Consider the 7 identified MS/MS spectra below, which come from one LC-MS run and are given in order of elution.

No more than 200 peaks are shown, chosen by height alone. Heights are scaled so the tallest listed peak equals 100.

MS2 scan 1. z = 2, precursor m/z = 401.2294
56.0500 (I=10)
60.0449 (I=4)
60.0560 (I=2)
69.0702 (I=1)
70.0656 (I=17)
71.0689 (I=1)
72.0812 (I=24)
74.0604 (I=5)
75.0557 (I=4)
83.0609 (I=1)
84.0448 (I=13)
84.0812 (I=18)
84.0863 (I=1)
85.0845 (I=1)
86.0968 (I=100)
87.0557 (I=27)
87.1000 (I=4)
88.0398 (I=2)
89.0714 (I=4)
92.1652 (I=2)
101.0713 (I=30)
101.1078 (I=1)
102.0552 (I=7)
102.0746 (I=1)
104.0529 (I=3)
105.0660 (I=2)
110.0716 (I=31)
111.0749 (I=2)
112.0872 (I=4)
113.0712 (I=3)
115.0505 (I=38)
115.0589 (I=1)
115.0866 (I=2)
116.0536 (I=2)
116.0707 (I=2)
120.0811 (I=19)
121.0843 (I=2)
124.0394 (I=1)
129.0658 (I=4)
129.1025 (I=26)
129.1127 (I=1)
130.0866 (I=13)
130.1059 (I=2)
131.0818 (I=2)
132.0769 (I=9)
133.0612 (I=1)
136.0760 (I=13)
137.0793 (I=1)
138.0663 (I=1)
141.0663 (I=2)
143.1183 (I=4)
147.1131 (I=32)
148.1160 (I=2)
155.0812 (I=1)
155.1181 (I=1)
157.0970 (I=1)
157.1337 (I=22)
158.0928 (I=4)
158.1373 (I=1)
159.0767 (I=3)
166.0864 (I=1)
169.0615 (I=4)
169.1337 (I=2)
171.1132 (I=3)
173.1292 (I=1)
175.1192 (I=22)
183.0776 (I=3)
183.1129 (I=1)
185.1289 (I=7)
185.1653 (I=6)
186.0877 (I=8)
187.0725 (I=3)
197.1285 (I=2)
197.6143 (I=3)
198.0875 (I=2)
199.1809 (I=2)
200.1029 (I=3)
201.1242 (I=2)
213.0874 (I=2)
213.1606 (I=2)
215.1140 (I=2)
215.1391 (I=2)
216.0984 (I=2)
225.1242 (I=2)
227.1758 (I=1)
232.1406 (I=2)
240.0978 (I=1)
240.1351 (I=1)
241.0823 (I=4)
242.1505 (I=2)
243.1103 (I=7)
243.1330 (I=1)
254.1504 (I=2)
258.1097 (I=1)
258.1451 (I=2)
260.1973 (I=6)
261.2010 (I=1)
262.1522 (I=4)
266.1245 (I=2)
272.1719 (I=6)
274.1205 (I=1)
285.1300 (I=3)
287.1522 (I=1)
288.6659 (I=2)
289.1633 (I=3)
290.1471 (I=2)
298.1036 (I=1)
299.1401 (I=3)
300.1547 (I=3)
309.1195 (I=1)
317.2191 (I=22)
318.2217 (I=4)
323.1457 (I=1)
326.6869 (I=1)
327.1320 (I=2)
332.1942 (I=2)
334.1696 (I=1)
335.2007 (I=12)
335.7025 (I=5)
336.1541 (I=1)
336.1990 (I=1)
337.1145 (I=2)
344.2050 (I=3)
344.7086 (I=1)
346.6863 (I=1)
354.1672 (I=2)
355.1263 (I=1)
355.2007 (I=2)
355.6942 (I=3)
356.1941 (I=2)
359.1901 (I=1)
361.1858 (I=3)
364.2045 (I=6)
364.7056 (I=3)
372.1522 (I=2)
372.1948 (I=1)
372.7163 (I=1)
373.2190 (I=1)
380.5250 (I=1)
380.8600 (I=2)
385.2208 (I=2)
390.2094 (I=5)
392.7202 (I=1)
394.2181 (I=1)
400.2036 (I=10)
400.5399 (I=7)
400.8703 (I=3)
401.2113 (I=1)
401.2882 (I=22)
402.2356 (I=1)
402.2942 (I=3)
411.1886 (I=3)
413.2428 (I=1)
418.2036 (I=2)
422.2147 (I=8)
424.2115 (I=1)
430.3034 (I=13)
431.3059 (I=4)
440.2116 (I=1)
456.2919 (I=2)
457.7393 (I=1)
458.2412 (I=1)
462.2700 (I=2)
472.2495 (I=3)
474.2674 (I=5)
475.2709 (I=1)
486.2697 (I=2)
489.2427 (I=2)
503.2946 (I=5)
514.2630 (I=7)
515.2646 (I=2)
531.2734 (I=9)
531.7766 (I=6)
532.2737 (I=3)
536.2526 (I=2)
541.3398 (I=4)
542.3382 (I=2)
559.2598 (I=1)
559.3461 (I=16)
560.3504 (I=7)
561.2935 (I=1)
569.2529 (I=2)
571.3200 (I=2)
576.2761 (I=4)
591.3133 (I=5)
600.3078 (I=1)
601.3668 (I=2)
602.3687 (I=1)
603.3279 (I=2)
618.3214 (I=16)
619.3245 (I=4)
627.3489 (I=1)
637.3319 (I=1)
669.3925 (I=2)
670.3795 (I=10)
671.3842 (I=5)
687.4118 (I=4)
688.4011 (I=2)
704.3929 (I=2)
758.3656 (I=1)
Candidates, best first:
  GGQELGLK (confident, 99%)
Annotated peaks: {"147.11": "y1", "260.20": "y2", "317.22": "y3", "430.30": "y4", "559.35": "y5", "687.41": "y6", "344.21": "y6(2+)", "372.72": "y7(2+)", "115.05": "b2", "243.11": "b3", "372.15": "b4", "129.10": "y1-H2O", "130.09": "y1-NH3", "541.34": "y5-H2O", "669.39": "y6-H2O", "670.38": "y6-NH3", "335.20": "y6-H2O(2+)", "364.20": "y7-NH3(2+)", "355.13": "b4-NH3", "637.33": "b7-H2O", "87.06": "a2", "215.11": "a3", "300.15": "int ELG", "413.24": "int ELGL", "84.04": "imm(E-H2O)", "84.08": "imm(K-NH3)", "86.10": "imm(L/I)", "101.07": "imm(Q)", "101.11": "imm(K)", "102.06": "imm(E)", "85.08": "imm(K-NH3) isotope", "87.10": "imm(L/I) isotope", "102.07": "imm(Q) isotope", "116.05": "b2 isotope", "130.11": "y1-H2O isotope", "148.12": "y1 isotope", "261.20": "y2 isotope", "318.22": "y3 isotope", "335.70": "y6-H2O(2+) isotope", "344.71": "y6(2+) isotope", "364.71": "y7-NH3(2+) isotope", "431.31": "y4 isotope", "542.34": "y5-H2O isotope", "560.35": "y5 isotope", "671.38": "y6-NH3 isotope"}

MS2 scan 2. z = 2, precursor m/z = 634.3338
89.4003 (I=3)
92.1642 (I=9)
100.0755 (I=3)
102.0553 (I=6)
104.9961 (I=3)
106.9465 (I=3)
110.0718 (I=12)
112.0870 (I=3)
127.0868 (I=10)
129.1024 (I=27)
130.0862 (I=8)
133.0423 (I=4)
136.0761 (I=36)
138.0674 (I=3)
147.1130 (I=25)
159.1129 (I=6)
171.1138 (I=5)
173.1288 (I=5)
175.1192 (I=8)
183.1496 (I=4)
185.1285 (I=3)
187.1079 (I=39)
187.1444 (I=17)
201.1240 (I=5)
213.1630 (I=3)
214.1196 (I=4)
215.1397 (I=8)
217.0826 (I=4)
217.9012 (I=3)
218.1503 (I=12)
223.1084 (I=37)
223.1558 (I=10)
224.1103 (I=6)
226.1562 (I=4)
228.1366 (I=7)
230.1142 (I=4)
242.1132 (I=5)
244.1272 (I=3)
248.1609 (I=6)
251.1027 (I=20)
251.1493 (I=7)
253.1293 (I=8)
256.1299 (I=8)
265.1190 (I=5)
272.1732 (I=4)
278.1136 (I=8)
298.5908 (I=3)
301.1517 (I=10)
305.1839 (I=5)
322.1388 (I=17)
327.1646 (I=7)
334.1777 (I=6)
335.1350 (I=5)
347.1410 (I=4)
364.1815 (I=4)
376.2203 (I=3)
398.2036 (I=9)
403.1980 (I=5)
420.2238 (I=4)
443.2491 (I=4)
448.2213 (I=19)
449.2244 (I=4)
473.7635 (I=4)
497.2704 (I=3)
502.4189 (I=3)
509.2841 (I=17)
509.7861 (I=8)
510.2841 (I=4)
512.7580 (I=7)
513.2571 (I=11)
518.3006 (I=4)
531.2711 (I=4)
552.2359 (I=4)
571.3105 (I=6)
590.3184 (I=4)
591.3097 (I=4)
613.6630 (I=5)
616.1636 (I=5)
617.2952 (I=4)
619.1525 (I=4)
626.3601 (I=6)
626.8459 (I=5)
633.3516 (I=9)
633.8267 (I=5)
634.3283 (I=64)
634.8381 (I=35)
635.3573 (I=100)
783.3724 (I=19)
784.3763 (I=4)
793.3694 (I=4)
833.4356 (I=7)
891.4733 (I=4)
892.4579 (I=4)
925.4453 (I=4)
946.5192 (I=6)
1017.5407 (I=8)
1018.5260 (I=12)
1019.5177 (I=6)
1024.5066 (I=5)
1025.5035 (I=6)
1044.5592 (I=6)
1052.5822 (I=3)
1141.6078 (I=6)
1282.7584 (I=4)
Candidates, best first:
  SYALDKDVASAK (confident, 99%)
Annotated peaks: {"147.11": "y1", "218.15": "y2", "305.18": "y3", "376.22": "y4", "590.32": "y6", "833.44": "y8", "946.52": "y9", "473.76": "y9(2+)", "1017.54": "y10", "509.28": "y10(2+)", "251.10": "b2", "322.14": "b3", "793.37": "b7", "129.10": "y1-H2O", "130.09": "y1-NH3", "201.12": "y2-NH3", "223.11": "a2", "634.33": "precursor(2+)", "230.11": "int ASA", "136.08": "imm(Y)", "224.11": "a2 isotope", "509.79": "y10(2+) isotope", "510.28": "y10(2+) 2nd isotope"}

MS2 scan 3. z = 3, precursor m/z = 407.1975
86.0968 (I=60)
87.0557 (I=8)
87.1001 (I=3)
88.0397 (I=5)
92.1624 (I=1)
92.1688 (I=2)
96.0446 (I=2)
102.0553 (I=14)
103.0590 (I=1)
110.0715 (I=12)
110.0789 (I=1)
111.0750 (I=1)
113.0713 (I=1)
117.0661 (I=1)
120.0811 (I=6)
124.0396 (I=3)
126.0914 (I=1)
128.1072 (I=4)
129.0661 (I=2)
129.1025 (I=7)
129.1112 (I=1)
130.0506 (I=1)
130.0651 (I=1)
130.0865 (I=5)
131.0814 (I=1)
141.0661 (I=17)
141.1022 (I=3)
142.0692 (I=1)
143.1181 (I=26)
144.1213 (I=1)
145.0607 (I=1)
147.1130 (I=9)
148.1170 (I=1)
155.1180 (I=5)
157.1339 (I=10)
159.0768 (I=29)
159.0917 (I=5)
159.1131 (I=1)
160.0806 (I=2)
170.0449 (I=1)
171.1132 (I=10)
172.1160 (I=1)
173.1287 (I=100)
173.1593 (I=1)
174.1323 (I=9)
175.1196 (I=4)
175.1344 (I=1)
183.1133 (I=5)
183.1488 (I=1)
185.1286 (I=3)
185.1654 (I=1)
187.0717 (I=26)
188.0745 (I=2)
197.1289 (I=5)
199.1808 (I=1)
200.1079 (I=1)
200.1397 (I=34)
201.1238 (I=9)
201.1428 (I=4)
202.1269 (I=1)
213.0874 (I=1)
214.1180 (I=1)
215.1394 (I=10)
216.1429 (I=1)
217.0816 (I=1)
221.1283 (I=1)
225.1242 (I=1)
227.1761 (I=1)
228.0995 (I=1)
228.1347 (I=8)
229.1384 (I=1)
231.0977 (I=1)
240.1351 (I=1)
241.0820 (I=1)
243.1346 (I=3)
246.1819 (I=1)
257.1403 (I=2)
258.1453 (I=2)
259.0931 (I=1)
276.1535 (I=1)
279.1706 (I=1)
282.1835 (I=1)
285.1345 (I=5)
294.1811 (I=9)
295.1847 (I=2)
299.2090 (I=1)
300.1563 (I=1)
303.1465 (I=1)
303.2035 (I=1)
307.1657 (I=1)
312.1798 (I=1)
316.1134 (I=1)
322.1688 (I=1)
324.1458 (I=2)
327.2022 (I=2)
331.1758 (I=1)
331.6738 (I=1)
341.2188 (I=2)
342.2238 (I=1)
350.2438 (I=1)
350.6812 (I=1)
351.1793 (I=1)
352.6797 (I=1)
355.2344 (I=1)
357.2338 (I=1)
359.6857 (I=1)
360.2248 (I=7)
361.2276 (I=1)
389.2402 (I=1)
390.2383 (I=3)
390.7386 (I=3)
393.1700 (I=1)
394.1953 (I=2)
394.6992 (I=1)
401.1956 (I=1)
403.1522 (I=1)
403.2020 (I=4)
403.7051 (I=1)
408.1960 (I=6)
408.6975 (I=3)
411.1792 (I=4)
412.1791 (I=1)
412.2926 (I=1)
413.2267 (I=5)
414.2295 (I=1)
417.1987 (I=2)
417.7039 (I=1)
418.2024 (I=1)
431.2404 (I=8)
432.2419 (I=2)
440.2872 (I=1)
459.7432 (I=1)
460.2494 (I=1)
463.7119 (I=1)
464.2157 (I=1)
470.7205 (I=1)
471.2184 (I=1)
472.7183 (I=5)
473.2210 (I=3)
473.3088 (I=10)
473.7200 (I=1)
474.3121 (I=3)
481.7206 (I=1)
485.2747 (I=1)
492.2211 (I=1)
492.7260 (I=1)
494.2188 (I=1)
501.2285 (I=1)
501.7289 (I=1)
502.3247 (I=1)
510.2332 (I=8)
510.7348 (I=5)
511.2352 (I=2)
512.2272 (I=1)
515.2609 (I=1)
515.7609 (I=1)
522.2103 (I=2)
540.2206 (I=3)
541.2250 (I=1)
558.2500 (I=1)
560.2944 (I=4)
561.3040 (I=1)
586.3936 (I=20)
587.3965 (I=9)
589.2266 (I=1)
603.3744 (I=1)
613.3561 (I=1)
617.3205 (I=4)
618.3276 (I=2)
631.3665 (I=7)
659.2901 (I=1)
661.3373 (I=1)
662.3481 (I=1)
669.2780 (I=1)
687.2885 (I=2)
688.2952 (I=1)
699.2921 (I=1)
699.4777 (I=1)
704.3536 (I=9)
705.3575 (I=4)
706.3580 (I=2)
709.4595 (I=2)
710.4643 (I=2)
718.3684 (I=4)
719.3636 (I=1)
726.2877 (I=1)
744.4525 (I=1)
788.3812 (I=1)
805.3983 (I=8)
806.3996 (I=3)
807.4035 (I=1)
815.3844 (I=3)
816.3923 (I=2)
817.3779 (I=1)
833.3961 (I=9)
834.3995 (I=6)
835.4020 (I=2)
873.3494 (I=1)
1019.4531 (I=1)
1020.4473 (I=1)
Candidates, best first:
  SLGEESWHFK (confident, 99%)
Annotated peaks: {"147.11": "y1", "294.18": "y2", "431.24": "y3", "617.32": "y4", "704.35": "y5", "352.68": "y5(2+)", "833.40": "y6", "417.20": "y6(2+)", "481.72": "y7(2+)", "1019.45": "y8", "510.23": "y8(2+)", "201.12": "b2", "129.10": "y1-H2O", "130.09": "y1-NH3", "413.23": "y3-H2O", "815.38": "y6-H2O", "472.72": "y7-H2O(2+)", "501.23": "y8-H2O(2+)", "183.11": "b2-H2O", "240.14": "b3-H2O", "173.13": "a2", "401.20": "precursor-H2O(3+)", "143.12": "int LG-CO", "159.08": "int GE-CO", "171.11": "int LG", "187.07": "int GE", "217.08": "int ES", "231.10": "int EE-CO", "241.08": "int EE-H2O", "257.14": "int HF-CO", "259.09": "int EE", "285.13": "int HF", "300.16": "int LGE", "316.11": "int GEE", "324.15": "int WH", "393.17": "int SWH-H2O", "411.18": "int SWH", "540.22": "int ESWH", "558.25": "int SWHF", "86.10": "imm(L/I)", "102.06": "imm(E)", "110.07": "imm(H)", "120.08": "imm(F)", "159.09": "imm(W)", "87.10": "imm(L/I) isotope", "103.06": "imm(E) isotope", "111.08": "imm(H) isotope", "144.12": "int LG-CO isotope", "148.12": "y1 isotope", "160.08": "int GE-CO isotope", "172.12": "int LG isotope", "174.13": "a2 isotope", "175.13": "a2 2nd isotope", "188.07": "int GE isotope", "202.13": "b2 isotope", "295.18": "y2 isotope", "412.18": "int SWH isotope", "414.23": "y3-H2O isotope", "417.70": "y6(2+) isotope", "418.20": "y6(2+) 2nd isotope", "432.24": "y3 isotope", "473.22": "y7-H2O(2+) isotope", "473.72": "y7-H2O(2+) 2nd isotope", "501.73": "y8-H2O(2+) isotope", "510.73": "y8(2+) isotope", "511.24": "y8(2+) 2nd isotope", "541.23": "int ESWH isotope", "618.33": "y4 isotope", "705.36": "y5 isotope", "706.36": "y5 2nd isotope", "816.39": "y6-H2O isotope", "834.40": "y6 isotope", "835.40": "y6 2nd isotope", "1020.45": "y8 isotope"}
Likely co-fragmented peptide: NIILGGVK, 2+, precursor 407.27. Ions: b2 228.13, y2 246.18, y3 303.20, b3 341.22, y4 360.22, y5 473.31, y6 586.39, y7 699.48

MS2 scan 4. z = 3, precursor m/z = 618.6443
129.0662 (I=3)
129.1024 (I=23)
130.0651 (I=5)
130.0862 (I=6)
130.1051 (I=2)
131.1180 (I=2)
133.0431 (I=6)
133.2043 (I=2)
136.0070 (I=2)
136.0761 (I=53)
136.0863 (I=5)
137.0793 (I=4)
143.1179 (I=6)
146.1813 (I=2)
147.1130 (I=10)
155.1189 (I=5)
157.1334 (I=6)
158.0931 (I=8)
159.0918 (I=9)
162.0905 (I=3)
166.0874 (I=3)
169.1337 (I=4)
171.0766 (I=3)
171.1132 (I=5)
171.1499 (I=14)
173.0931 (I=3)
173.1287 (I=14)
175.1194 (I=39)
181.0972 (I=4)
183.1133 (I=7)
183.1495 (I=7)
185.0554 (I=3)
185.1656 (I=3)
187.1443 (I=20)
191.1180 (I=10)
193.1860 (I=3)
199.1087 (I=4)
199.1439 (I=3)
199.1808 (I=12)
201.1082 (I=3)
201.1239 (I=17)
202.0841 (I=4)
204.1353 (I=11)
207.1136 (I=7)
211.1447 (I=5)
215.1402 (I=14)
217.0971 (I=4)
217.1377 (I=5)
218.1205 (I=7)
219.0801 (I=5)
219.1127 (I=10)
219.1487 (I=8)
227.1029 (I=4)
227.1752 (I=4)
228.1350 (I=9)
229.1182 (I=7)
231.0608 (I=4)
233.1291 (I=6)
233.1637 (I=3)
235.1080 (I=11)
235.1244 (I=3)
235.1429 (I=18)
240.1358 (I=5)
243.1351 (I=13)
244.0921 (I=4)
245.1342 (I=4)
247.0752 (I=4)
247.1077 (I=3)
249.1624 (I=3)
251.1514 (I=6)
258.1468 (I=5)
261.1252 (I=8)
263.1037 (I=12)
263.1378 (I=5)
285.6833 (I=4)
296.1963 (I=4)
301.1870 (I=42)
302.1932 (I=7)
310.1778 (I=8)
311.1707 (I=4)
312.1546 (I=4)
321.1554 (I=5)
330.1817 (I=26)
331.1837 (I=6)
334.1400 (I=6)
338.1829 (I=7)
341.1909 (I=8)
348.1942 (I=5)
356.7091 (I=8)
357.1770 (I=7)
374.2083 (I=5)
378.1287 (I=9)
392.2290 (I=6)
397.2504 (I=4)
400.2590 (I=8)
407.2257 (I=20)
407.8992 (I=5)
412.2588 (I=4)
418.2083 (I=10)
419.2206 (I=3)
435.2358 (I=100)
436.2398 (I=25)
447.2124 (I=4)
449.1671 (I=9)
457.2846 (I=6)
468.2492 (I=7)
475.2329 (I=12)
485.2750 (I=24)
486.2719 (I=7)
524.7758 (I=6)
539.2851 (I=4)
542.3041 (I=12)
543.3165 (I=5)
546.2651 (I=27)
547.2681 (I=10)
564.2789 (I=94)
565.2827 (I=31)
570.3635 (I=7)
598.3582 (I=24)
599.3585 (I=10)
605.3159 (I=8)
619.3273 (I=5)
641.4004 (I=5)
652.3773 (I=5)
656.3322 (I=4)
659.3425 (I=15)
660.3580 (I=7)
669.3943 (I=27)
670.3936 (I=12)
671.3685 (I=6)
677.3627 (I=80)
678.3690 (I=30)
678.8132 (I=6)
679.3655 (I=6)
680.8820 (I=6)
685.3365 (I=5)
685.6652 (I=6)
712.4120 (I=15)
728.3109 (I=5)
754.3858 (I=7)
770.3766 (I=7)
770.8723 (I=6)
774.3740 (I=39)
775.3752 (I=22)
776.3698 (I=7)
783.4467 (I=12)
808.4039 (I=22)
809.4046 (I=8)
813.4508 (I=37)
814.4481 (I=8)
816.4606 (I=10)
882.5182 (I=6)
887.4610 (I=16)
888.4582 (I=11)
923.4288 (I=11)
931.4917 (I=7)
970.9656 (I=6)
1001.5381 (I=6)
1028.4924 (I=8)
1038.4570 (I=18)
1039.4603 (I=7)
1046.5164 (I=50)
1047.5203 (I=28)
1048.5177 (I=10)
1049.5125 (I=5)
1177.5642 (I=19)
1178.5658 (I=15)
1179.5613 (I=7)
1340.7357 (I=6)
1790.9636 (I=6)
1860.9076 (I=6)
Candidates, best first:
  KENIIAFDDMIEPYR (confident, 99%)
Annotated peaks: {"175.12": "y1", "338.18": "y2", "435.24": "y3", "218.12": "y3(2+)", "564.28": "y4", "677.36": "y5", "808.40": "y6", "923.43": "y7", "1038.46": "y8", "258.15": "b2", "485.28": "b4", "598.36": "b5", "669.39": "b6", "816.46": "b7", "931.49": "b8", "1046.52": "b9", "1177.56": "b10", "158.09": "y1-NH3", "321.16": "y2-NH3", "418.21": "y3-NH3", "546.27": "y4-H2O", "330.18": "y5-H2O(2+)", "240.14": "b2-H2O", "468.25": "b4-NH3", "570.36": "a5", "641.40": "a6", "191.12": "int AF-CO", "199.11": "int EP-CO", "199.18": "int II-CO", "215.14": "int IE-CO", "217.14": "int MI-CO", "219.08": "int DM-CO", "219.11": "int AF", "227.10": "int EP", "227.18": "int II", "228.14": "int NI", "231.06": "int DD", "233.13": "int PY-CO", "235.11": "int FD-CO", "243.14": "int IE", "244.09": "int EN", "245.13": "int MI", "247.08": "int DM", "261.13": "int PY", "263.10": "int FD", "334.14": "int AFD", "357.18": "int ENI", "378.13": "int FDD", "412.26": "int NIIA", "449.17": "int AFDD", "136.08": "imm(Y)", "137.08": "imm(Y) isotope", "436.24": "y3 isotope", "547.27": "y4-H2O isotope", "565.28": "y4 isotope", "599.36": "b5 isotope", "670.39": "b6 isotope", "678.37": "y5 isotope", "809.40": "y6 isotope", "1039.46": "y8 isotope", "1047.52": "b9 isotope", "1048.52": "b9 2nd isotope", "1049.51": "b9 3rd isotope", "1178.57": "b10 isotope", "1179.56": "b10 2nd isotope"}

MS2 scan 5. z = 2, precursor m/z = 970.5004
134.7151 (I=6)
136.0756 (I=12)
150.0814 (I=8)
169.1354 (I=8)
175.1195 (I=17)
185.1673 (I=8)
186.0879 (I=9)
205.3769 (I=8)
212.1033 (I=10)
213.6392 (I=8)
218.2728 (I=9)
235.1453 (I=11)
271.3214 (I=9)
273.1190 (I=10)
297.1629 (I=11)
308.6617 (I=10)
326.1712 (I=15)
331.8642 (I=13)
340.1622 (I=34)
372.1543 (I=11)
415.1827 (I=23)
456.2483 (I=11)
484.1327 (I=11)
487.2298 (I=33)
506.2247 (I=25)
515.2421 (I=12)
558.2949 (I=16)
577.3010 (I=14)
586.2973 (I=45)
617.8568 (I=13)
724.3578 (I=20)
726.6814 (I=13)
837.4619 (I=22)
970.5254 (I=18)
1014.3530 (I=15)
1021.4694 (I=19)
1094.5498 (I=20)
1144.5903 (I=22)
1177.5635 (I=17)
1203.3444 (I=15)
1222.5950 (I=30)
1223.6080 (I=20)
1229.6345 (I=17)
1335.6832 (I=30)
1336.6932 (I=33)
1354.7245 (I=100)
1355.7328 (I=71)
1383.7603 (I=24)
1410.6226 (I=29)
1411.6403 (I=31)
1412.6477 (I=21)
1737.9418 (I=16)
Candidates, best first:
  YVQDVLQEQLAESVYR (fairly confident, 90%)
Annotated peaks: {"175.12": "y1", "724.36": "y6", "837.46": "y7", "1094.55": "y9", "1222.60": "y10", "1335.68": "y11", "506.22": "b4", "235.15": "a2", "456.25": "int QDVL", "136.08": "imm(Y)", "1223.61": "y10 isotope", "1336.69": "y11 isotope"}

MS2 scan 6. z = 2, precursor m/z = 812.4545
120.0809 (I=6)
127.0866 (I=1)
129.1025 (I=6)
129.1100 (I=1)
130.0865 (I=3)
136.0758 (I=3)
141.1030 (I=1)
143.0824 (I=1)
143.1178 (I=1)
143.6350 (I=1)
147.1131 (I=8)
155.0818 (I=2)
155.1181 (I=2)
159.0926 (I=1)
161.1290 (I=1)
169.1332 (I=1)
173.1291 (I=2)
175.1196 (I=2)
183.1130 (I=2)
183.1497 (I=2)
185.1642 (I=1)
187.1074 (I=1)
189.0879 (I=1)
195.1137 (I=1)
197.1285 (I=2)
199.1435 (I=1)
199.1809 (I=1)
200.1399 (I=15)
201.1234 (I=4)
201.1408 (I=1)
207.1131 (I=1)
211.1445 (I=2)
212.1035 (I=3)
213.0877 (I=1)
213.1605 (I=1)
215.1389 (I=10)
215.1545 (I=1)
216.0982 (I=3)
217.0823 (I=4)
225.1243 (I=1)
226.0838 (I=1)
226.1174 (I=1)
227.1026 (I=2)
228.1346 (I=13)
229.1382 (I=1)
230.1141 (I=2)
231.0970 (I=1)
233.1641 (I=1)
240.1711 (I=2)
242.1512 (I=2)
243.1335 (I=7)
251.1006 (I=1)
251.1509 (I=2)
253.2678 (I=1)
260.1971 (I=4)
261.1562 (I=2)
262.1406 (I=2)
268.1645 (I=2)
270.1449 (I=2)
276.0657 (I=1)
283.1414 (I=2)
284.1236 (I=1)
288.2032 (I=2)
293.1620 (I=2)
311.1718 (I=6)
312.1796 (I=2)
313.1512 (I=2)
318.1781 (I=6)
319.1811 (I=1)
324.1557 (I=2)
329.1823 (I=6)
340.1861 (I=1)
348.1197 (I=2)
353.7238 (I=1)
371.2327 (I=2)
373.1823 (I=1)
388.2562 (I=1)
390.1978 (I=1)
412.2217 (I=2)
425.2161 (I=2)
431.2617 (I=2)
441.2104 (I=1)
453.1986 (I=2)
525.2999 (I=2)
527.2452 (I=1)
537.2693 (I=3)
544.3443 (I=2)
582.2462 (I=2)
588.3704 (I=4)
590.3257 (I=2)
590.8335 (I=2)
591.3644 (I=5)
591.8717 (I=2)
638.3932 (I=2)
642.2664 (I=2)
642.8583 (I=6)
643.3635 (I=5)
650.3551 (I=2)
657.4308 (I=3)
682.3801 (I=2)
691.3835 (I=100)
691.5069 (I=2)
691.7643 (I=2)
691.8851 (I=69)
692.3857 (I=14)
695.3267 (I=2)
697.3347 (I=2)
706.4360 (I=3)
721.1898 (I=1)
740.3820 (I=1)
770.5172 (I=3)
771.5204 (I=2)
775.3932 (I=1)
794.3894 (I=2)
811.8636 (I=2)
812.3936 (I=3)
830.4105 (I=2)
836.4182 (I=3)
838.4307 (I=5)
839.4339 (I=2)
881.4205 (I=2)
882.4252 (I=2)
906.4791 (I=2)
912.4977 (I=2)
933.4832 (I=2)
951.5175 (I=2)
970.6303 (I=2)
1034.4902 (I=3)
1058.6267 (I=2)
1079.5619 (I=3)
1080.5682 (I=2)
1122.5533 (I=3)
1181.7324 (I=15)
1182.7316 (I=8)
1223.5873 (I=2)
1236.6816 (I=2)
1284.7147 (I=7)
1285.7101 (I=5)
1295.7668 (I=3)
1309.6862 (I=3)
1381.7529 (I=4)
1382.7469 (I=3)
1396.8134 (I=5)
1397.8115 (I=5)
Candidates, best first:
  ELPPEEELVSLQLK (confident, 99%)
Annotated peaks: {"147.11": "y1", "260.20": "y2", "388.26": "y3", "588.37": "y5", "1284.71": "y11", "642.86": "y11(2+)", "1381.75": "y12", "691.38": "y12(2+)", "243.13": "b2", "340.19": "b3", "695.33": "b6", "129.10": "y1-H2O", "130.09": "y1-NH3", "371.23": "y3-NH3", "682.38": "y12-H2O(2+)", "225.12": "b2-H2O", "215.14": "a2", "173.13": "int SL-CO", "183.11": "int SL-H2O", "183.15": "int LP-CO", "185.16": "int LV-CO", "187.11": "int VS", "195.11": "int PP", "201.12": "int SL", "211.14": "int LP", "213.16": "int LV", "227.10": "int PE", "242.15": "int LQ", "324.16": "int PPE", "453.20": "int PPEE", "582.25": "int PPEEE", "643.36": "y11(2+) isotope", "691.89": "y12(2+) isotope", "692.39": "y12(2+) 2nd isotope", "1285.71": "y11 isotope", "1382.75": "y12 isotope"}
Likely co-fragmented peptide: NLTNPNTVIILIGNK, 2+, precursor 812.49. Ions: b2 228.13, y2 261.16, y3 318.18, b3 329.18, y4 431.26, y5 544.34, y6 657.43, y7 770.52, y9 970.63, y11 1181.73, y12 1295.77, y13 1396.81

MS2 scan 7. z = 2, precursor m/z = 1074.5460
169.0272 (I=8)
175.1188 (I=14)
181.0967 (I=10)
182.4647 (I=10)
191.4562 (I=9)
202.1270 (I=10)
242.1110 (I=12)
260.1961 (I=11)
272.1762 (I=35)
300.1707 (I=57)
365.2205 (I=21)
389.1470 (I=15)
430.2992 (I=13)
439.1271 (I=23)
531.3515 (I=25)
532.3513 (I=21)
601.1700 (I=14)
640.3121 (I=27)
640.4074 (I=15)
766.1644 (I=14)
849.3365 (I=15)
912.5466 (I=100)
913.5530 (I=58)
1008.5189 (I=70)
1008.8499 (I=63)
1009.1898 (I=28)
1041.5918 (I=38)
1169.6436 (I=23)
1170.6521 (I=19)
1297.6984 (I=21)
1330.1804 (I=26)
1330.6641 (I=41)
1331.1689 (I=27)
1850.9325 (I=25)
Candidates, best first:
  LWYC[+57.0215]DLQQEPNGITGILK (fairly confident, 90%)
Annotated peaks: {"260.20": "y2", "430.30": "y4", "531.35": "y5", "912.55": "y9", "1041.59": "y10", "1169.64": "y11", "1297.70": "y12", "300.17": "b2", "272.18": "a2", "389.15": "int C[+57.0215]DL", "439.13": "int YC[+57.0215]D", "913.55": "y9 isotope", "1170.65": "y11 isotope"}

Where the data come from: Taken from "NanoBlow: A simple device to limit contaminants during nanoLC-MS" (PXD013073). The sample derives from Mus musculus. Whole mouse brain lysed in SDC, reduced/alkylated, trypsin digested, HLB-SPE cleanup; Easy-nLC 1000 with 7 cm C18-AQ column, 12 or 120 min gradients, Q Exactive positive mode, top-15 DDA HCD. The proteins had been digested by trypsin. The measurements used Q Exactive as the mass spectrometer and HCD for fragmentation.